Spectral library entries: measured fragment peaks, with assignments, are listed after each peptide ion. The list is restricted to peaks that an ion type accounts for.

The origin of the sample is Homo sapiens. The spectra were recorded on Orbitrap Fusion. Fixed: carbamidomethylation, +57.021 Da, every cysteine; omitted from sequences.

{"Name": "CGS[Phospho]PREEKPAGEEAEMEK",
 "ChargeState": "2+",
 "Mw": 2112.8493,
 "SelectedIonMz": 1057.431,
 "mz_values": [129.10, 147.11, 258.14, 276.16, 407.20, 518.23, 536.24, 607.28, 640.34, 705.31, 736.32, 740.83, 798.32, 805.35, 856.40, 865.41, 870.87, 896.30, 899.92, 922.38, 926.41, 935.39, 993.42, 1008.44, 1048.43, 1048.92, 1072.46, 1090.47, 1094.50, 1218.56, 1280.56, 1409.60, 1609.68],
 "intensity_values": [410, 188, 217, 229, 612, 144, 315, 466, 181, 115, 333, 173, 249, 449, 250, 2605, 390, 119, 359, 249, 771, 783, 246, 10000, 217, 1128, 226, 914, 161, 244, 188, 152, 178],
 "ion": ["y1-18", "y1", "y2-18", "y2", "y3", "y4-18", "y4", "y5", "internal PREEK", "b13-98^2", "y6", "b14-98^2", "b7-98", "b15-98^2", "y15-18^2", "y15^2", "b16-98^2", "b7", "y16-98^2", "y8", "b8-98", "b17-98^2", "y9", "prec-98^2", "prec-18^2", "prec-17^2", "y10-18", "y10", "b10-98", "y11", "b12-98", "b13-98", "b15-98"]}
Estimated confidence: 99%

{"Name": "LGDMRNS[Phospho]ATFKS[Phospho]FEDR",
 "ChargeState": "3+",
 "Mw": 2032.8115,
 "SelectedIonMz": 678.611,
 "mz_values": [120.08, 171.11, 175.12, 276.17, 286.14, 290.14, 382.19, 419.19, 431.17, 455.72, 504.70, 555.23, 566.25, 583.56, 602.29, 635.27, 645.94, 687.31, 733.24, 756.33, 763.36, 825.85, 827.37, 911.87, 912.38, 928.41, 1011.47, 1075.48],
 "intensity_values": [2120, 519, 3200, 1192, 567, 2961, 1104, 811, 1021, 1007, 1155, 509, 3078, 469, 725, 9062, 10000, 507, 1456, 1076, 2578, 581, 1562, 942, 734, 2380, 548, 2919],
 "ion": ["imm F", "b2", "y1", "internal FK", "b3", "y2", "y6-98^2", "y3", "y6^2", "y7-98^2", "y7^2", "y8^2", "y4", "y13^3", "b11-98^2", "y5-98", "prec-98^3", "b6", "y5", "b7-98", "y6-98", "y13-98^2", "b8-98", "y15-98^2", "y15-98^2 M+1", "b9-98", "y8-98", "b10-98"]}
Estimated confidence: 99%